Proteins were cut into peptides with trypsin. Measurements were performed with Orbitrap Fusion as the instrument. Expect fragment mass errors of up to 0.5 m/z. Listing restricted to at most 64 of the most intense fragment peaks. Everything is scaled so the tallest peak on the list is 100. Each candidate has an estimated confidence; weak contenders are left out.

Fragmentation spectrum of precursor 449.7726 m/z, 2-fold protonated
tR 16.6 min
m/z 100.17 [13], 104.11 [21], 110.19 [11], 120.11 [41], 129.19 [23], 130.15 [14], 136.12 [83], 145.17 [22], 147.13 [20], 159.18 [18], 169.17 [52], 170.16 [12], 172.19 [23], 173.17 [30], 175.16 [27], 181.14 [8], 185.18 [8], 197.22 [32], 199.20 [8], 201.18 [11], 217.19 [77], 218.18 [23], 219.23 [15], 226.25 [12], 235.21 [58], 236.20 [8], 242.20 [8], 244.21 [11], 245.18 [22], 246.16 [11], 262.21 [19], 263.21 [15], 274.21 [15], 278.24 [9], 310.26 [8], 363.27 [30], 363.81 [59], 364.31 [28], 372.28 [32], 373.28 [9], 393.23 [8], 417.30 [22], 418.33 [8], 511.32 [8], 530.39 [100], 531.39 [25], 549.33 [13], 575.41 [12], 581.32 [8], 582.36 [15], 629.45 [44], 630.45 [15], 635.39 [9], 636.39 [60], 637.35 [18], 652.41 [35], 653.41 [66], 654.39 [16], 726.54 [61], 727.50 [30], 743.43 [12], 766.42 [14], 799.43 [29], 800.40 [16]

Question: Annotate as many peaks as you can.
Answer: a2 (145.17); b2 (173.17); y1 (175.16); a3 (242.20); y6(2+) (363.81); y3 (417.30); y3 13C (418.33); y4 (530.39); y4 13C (531.39); y5 (629.45); y5 13C (630.45); y6 (726.54); y6 13C (727.50)

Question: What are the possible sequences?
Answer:
1. ATPVLLER - 99%